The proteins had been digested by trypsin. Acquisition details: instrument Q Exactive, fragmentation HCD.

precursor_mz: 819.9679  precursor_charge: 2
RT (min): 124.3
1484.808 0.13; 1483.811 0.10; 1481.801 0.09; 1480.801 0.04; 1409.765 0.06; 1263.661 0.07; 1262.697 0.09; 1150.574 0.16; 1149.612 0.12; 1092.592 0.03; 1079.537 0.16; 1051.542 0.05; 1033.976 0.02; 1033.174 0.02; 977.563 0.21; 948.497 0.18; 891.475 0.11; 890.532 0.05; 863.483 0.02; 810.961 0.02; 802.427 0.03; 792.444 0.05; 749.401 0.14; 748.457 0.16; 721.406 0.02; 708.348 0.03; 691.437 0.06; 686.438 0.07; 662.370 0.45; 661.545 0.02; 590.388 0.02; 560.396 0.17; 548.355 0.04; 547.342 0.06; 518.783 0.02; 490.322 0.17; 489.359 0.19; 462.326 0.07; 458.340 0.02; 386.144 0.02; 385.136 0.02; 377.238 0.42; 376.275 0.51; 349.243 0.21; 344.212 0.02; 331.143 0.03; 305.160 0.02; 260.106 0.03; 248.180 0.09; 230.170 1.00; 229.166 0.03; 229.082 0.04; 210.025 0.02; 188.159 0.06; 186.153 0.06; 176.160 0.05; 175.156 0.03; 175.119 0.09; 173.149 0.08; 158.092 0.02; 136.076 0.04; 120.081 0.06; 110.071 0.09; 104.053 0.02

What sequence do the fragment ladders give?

The precursor sits at m/z 819.9679 with charge 2+, so the neutral mass is 1637.921 Da.

y ladder, read from the C-terminal end, beginning with water plus a proton (19.018):
y1 376.275: +357.257 = K(+229.16)
y2 489.359: +113.084 = L/I
y3 560.396: +71.037 = A
y4 691.437: +131.041 = M
y5 748.457: +57.020 = G
y7 890.532: +142.075 = a mass that would fit A + A
y8 977.563: +87.031 = S
y9 1092.592: +115.029 = D
y10 1149.612: +57.020 = G
y11 1262.697: +113.085 = L/I
Beyond the last y ion, up to the whole peptide (MH+): 376.23 = F with the terminal +229.16

Take a proton (1.007) as the start and read the b series from the N-terminus:
b1 377.238: +376.231 = F with the terminal +229.16
b2 490.322: +113.084 = L/I
b3 547.342: +57.020 = G
b4 662.370: +115.028 = D
b5 749.401: +87.031 = S
b7 891.475: +142.074 = a mass that would fit A + A
b8 948.497: +57.022 = G
b9 1079.537: +131.040 = M
b10 1150.574: +71.037 = A
b11 1263.661: +113.087 = L/I
From the final b ion to the whole peptide (MH+ minus water): 357.26 = K(+229.16)

That gives [TMT6plex]-FLGDS<142.074>GMALK[TMT6plex]; these steps do not settle the rest. I and L are not distinguished.

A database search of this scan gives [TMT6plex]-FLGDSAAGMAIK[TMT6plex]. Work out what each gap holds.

- AA: calculated 142.074, observed 142.074
Calculated mass 1637.922 Da; observed 1637.921 Da.

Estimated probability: 99%
Ions assigned:
- immonium M, 104.053
- immonium F, 120.081
- intact tag, 230.170
- internal AGM, 260.106
- internal AAGM, 331.143
- a1, 349.243
- y1, 376.275
- b1, 377.238
- a2, 462.326
- y2, 489.359
- b2, 490.322
- b3, 547.342
- y3, 560.396
- b4, 662.370
- y4, 691.437
- a5, 721.406
- y5, 748.457
- b5, 749.401
- b6-H2O, 802.427
- p-H2O++, 810.961
- a7, 863.483
- y7, 890.532
- b7, 891.475
- b8, 948.497
- y8, 977.563
- a9, 1051.542
- b9, 1079.537
- y9, 1092.592
- y10, 1149.612
- b10, 1150.574
- y11, 1262.697
- b11, 1263.661